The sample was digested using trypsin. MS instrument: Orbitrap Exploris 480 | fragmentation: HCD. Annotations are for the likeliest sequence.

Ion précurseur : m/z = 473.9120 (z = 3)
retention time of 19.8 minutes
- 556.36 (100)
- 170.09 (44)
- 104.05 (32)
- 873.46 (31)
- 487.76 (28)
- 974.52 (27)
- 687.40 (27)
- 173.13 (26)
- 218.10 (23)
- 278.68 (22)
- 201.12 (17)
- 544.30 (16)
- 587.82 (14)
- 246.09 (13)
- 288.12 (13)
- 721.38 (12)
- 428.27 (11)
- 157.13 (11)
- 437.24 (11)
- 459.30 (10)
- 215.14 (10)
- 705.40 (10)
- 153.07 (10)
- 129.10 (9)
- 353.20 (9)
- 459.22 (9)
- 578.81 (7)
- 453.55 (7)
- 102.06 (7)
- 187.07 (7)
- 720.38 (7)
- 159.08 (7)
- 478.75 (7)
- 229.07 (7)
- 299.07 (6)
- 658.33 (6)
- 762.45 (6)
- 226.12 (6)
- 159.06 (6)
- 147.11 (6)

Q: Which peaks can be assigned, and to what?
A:
147.11: y1
459.30: y4
556.36: y5
278.68: y5^2+
687.40: y6
873.46: y8
437.24: y8^2+
974.52: y9
487.76: y9^2+
544.30: y10^2+
587.82: y11^2+
246.09: b2
129.10: y1-H2O
478.75: y9-H2O^2+
578.81: y11-H2O^2+
229.07: b2-NH3
218.10: a2
159.08: internal TG
173.13: internal SL-CO
187.07: internal GE
201.12: internal SL
215.14: internal LT
288.12: internal TGE
102.06: imm E
104.05: imm M

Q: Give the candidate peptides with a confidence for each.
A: {"NMSLTGEMPGVRK": "confident"}

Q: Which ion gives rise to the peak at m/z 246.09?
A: m/z 246.09 is identified as b2, representing the first 2 residues (NM), charge 1+.

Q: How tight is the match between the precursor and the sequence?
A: The calculated m/z equals 473.9076; accordingly, the error equals +9.3 ppm.

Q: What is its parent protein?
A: Small ribosomal subunit protein uS14 (rpsZ, A0A4P6HQJ9, Solidesulfovibrio carbinolicus), residues 46 to 58.